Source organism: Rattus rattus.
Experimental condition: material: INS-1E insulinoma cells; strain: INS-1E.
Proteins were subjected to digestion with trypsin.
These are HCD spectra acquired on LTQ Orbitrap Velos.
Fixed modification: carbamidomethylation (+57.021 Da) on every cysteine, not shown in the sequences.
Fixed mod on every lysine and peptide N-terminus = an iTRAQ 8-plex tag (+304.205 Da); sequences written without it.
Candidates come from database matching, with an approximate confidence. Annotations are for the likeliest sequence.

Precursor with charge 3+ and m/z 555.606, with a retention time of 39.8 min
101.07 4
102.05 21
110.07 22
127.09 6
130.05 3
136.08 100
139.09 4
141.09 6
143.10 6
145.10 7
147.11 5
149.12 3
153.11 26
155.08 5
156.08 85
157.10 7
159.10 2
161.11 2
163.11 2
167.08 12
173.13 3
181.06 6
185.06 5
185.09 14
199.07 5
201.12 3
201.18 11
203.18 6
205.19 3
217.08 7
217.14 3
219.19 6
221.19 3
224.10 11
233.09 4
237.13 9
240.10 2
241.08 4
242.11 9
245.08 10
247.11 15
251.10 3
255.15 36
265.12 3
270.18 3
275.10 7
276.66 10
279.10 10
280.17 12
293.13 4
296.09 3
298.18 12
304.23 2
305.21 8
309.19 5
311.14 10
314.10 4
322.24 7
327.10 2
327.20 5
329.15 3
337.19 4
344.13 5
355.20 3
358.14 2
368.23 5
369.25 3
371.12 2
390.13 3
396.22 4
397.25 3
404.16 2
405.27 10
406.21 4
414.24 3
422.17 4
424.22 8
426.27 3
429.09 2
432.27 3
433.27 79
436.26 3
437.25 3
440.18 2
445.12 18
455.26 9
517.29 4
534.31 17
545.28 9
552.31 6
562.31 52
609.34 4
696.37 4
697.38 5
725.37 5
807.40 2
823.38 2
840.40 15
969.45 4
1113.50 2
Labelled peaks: {"136.08": "imm. Y", "156.08": "y1", "433.27": "b1", "562.31": "b2", "255.15": "y2", "110.07": "imm. H", "102.05": "imm. E", "534.31": "a2", "840.40": "b4", "185.09": "int. PS", "298.18": "int. PSI", "167.08": "int. PS-H2O", "280.17": "int. PSI-H2O", "224.10": "int. SGP-H2O", "245.08": "int. DE", "279.10": "int. YD", "405.27": "a1", "276.66": "y5++", "455.26": "y4", "237.13": "y2-H2O", "242.11": "int. SGP", "545.28": "b2-NH3", "305.21": "cleaved tag", "157.10": "int. PS-CO", "217.08": "int. ES", "552.31": "y5", "127.09": "int. GP-CO", "725.37": "b3", "697.38": "a3", "155.08": "int. GP", "199.07": "int. ES-H2O", "368.23": "y3", "101.07": "imm. Q", "969.45": "b5", "696.37": "y7", "609.34": "y6", "397.25": "int. PSIV", "355.20": "int. GPSI", "251.10": "int. YD-CO", "329.15": "int. SGPS", "201.12": "int. SI", "437.25": "y4-H2O", "173.13": "int. SI-CO", "823.38": "b4-NH3", "1113.50": "b7", "807.40": "y8-H2O"}
First choice: QEYDESGPSIVH - 0.99
Modifications: only the fixed ones; Formula: C65[13C]7H109N18[15N]O26; Calculated mass: 1663.7996 Da; Share of listed intensity explained: 71%; Cleavages seen: 11 of 11; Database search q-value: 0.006; Peptide ends: one end was not made by the enzyme